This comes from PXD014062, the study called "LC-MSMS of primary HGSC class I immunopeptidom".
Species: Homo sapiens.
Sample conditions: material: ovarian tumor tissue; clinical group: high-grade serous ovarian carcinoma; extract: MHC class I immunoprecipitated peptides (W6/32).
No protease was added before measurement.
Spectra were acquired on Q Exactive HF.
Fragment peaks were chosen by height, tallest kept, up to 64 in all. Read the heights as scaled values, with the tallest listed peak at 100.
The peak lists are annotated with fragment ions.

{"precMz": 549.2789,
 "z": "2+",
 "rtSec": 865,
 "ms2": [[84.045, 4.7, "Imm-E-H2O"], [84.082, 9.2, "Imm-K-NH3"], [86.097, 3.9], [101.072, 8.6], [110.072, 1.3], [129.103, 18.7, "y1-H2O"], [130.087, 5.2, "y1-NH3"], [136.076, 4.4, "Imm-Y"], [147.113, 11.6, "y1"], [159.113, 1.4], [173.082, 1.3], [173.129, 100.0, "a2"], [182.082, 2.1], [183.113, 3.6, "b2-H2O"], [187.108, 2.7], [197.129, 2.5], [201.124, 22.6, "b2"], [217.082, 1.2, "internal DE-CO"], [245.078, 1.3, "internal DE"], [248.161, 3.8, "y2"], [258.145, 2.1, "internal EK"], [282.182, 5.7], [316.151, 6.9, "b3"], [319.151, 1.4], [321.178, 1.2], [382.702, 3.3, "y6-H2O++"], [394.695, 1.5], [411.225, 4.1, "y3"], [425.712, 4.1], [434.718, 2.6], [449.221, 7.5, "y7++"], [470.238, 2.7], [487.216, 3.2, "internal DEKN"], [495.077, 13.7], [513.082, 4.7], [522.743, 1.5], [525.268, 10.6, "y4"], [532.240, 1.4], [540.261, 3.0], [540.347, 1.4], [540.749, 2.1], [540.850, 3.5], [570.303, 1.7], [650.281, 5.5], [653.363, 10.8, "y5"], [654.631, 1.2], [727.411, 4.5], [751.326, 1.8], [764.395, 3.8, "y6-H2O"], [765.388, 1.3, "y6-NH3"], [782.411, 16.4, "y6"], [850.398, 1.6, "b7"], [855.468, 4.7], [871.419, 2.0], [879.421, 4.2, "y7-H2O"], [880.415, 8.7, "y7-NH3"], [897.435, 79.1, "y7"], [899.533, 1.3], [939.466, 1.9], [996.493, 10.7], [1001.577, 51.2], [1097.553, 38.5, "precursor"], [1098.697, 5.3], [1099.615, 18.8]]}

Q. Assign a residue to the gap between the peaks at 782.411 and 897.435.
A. The residue matching the gap of 115.024 is aspartate (D), residue mass 115.027.

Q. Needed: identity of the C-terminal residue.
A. K, lysine.

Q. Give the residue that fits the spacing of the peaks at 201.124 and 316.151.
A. Gap 115.027: aspartate (D), residue mass 115.027.

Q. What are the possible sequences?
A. TVDEKNYTK, almost certain, 99%

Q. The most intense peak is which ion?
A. m/z 173.129 is due to a2, that is, the first 2 residues (TV), charge 1+, minus CO.

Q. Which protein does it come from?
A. Acireductone dioxygenase (ADI1, Q9BV57), residues 136 to 144.